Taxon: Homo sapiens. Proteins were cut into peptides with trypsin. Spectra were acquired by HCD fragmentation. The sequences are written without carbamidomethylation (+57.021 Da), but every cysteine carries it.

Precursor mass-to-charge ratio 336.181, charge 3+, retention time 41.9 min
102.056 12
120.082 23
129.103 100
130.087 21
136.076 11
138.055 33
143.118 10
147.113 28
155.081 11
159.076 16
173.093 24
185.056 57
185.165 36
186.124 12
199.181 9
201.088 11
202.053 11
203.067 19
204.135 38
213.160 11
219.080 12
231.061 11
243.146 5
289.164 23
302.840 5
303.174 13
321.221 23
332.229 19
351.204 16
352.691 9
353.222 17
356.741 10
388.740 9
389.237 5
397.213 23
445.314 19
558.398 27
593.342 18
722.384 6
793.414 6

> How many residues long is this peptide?
A total of 9 residues.

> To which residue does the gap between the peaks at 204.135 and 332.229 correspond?
The residue matching the gap of 128.094 is lysine (K), residue mass 128.095.

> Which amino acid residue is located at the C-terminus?
Residue: lysine (K).

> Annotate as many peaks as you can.
147.113: y1, 204.135: y2, 332.229: y3, 445.314: y4, 558.398: y5, 353.222: y6^2, 388.740: y7^2, 231.061: b2, 129.103: y1-18, 130.087: y1-17, 186.124: y2-18, 321.221: y6-64^2, 356.741: y7-64^2, 203.067: a2

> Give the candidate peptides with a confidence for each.
- DDAM(+15.99)LLKGK, 0.99

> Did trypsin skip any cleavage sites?
Yes, 1: after K7.

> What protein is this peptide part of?
60 kDa heat shock protein, mitochondrial (HSPD1, P10809), residues 353 to 361.